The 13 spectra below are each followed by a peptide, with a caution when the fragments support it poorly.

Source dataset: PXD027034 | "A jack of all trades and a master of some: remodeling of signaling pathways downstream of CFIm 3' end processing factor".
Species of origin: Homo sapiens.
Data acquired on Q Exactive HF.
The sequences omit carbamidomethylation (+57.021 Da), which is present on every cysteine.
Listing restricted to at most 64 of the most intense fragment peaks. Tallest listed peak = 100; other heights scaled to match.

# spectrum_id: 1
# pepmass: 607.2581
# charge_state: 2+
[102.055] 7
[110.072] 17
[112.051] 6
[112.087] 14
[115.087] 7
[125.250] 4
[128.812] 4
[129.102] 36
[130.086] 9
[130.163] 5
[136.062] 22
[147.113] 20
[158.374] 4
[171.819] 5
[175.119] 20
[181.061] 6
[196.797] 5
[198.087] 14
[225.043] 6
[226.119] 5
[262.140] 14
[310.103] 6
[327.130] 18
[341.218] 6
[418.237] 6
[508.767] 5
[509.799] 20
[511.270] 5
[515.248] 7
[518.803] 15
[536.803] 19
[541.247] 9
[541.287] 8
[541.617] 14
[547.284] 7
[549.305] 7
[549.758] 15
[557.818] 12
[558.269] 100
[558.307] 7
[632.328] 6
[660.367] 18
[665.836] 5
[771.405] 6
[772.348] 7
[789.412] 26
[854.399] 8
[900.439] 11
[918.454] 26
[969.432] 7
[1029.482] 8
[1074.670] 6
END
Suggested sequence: S[+79.9663]QEELREDK - fairly high
Matched intensity: 55%; Measured neutral mass: 1212.502 Da; Residues whose order the peaks leave open: S1-Q2, R6-E7
Interpreted peaks: y1 = 147.113, y2 = 262.140, y4 = 547.284, y5 = 660.367, y6 = 789.412, y7 = 918.454, y1-18 = 129.102, y1-17 = 130.086, y6-18 = 771.405, y7-18 = 900.439, y8-17 = 1029.482, y8-17^2 = 515.248, b2-98 = 198.087, b3-98 = 327.130, b7-98 = 854.399, b8-98 = 969.432, parent-98^2 = 558.269, immonium E = 102.055, immonium R-17 = 112.087

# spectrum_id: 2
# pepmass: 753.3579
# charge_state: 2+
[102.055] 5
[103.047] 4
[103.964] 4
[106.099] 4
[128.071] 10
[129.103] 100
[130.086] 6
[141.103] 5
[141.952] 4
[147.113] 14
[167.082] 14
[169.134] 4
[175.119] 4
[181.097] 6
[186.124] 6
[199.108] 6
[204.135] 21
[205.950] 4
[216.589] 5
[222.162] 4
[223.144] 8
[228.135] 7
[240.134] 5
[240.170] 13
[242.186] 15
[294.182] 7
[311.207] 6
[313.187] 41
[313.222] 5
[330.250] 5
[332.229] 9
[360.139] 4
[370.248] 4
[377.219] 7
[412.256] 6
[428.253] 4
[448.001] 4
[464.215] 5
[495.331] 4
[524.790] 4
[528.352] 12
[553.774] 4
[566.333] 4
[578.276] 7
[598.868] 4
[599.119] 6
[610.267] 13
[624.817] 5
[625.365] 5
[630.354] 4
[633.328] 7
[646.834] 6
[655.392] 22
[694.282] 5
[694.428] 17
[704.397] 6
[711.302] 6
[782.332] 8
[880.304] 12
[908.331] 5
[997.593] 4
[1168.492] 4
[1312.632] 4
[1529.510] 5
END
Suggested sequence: no confident match
Measured neutral mass: 1504.701 Da

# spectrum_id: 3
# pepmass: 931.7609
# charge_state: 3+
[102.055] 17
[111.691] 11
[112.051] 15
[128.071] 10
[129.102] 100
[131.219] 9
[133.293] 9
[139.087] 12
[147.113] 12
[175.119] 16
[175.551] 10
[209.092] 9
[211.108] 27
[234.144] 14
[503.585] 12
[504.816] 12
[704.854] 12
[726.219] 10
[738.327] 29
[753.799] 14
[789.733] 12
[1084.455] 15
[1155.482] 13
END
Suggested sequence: unknown
Measured neutral mass: 2792.261 Da

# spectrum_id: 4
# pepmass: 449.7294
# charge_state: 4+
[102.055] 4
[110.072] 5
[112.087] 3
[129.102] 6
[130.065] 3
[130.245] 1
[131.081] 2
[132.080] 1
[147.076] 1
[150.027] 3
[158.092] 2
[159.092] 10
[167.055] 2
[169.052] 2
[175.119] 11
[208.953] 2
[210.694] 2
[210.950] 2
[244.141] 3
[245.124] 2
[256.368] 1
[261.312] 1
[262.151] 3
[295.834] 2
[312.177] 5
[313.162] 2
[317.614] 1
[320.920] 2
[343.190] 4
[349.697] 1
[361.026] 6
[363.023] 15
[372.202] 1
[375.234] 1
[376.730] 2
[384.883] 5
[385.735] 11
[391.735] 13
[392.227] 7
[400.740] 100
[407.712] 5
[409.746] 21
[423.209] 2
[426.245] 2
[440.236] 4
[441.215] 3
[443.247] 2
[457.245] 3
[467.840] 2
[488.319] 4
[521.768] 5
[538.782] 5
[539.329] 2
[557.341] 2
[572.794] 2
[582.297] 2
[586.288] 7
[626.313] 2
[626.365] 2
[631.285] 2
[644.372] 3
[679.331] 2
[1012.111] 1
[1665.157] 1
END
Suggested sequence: no peptide assigned
Measured neutral mass: 1794.888 Da

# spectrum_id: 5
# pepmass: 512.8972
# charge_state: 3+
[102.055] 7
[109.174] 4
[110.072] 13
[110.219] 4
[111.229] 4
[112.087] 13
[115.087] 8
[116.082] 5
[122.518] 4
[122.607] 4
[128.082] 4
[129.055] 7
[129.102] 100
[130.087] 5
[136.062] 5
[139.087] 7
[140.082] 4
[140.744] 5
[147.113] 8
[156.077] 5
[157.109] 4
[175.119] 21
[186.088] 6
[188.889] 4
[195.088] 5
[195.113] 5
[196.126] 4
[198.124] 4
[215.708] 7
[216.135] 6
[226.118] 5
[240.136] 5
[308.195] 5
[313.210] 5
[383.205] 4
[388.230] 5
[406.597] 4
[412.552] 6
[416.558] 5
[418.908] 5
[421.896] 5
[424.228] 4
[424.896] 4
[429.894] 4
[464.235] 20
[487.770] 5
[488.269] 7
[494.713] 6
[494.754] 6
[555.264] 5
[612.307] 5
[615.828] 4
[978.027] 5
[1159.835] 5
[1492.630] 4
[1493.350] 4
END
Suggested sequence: not identified
Measured neutral mass: 1535.670 Da

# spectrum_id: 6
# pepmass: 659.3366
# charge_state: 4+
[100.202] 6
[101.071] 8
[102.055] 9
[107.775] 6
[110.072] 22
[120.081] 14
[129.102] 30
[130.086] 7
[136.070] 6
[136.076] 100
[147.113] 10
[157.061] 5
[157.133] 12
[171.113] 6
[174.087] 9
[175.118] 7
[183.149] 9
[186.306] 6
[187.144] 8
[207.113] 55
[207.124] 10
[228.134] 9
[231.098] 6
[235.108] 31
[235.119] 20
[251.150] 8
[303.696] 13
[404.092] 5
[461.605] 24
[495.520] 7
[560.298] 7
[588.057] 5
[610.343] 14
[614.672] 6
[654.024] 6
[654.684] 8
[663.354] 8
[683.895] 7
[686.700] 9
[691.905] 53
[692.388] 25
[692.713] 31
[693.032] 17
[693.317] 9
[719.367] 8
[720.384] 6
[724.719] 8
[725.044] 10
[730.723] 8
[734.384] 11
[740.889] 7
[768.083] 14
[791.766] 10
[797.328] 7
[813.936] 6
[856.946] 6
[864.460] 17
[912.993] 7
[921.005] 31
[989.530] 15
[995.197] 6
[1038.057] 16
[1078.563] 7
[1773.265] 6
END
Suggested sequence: no reliable match
Measured neutral mass: 2633.317 Da

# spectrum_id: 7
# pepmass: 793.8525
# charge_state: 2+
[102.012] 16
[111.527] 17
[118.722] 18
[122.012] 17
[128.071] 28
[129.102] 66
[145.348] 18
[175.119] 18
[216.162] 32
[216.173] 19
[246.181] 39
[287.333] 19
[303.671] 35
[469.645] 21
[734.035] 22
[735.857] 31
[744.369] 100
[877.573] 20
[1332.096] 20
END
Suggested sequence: no reliable match
Measured neutral mass: 1585.690 Da

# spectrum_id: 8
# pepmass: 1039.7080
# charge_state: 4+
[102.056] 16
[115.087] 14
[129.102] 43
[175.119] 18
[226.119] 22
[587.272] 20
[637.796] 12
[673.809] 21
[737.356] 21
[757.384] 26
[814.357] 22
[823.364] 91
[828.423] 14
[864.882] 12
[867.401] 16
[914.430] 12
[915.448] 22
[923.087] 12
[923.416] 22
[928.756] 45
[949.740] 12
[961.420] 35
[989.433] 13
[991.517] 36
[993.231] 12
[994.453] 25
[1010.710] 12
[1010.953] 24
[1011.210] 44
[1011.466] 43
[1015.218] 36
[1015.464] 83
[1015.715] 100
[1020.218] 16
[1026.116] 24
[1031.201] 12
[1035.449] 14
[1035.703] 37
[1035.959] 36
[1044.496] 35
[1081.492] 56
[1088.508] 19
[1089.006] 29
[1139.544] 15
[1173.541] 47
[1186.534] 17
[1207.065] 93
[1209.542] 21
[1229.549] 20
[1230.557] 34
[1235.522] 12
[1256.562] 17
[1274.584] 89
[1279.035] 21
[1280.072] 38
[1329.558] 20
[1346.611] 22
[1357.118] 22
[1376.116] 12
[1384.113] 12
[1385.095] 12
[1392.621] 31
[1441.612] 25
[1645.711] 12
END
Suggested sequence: unidentified
Measured neutral mass: 4154.803 Da

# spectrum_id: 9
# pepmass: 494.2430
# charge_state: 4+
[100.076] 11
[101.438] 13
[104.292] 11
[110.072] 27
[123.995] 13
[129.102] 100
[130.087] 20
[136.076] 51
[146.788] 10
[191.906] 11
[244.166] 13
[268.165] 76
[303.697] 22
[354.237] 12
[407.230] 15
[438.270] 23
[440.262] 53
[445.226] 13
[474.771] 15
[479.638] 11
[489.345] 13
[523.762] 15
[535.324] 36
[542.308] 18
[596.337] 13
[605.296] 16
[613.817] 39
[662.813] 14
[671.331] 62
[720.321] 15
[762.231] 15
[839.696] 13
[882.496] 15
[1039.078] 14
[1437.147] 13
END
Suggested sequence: unidentified
Measured neutral mass: 1972.943 Da

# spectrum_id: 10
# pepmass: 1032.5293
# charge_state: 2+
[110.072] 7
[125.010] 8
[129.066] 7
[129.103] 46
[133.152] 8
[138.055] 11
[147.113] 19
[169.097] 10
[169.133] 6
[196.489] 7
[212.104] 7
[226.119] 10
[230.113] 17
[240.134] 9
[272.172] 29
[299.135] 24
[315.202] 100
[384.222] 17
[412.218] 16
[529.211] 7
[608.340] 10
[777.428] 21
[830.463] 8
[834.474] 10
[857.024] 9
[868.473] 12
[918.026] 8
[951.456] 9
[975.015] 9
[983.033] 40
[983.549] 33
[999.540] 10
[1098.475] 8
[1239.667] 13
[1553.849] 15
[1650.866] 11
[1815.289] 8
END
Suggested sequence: no confident match
Measured neutral mass: 2063.044 Da

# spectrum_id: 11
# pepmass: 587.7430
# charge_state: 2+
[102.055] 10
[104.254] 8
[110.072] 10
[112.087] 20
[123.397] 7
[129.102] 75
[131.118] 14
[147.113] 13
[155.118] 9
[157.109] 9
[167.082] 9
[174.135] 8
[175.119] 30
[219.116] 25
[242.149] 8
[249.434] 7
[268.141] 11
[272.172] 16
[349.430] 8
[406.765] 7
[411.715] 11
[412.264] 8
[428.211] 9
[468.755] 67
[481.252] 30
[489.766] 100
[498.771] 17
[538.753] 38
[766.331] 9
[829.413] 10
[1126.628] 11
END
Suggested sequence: unassigned
Measured neutral mass: 1173.471 Da

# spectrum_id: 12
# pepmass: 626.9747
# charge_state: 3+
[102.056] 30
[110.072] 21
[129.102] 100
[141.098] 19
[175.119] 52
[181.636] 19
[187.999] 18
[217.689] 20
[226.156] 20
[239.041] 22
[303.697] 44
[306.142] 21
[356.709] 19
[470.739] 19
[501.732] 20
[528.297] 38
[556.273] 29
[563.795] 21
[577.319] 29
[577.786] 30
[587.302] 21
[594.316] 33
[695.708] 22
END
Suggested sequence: not identified
Measured neutral mass: 1877.902 Da

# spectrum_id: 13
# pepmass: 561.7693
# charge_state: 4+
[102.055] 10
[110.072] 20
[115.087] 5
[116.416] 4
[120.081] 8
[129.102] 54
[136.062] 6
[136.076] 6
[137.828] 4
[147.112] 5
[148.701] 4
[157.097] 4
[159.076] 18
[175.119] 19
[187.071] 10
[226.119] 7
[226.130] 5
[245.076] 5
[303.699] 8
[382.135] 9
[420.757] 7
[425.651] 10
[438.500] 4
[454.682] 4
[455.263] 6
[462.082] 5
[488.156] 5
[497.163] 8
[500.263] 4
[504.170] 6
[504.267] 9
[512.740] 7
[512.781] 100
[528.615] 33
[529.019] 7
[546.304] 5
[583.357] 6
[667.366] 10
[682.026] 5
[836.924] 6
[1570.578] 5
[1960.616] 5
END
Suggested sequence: unassigned
Measured neutral mass: 2243.048 Da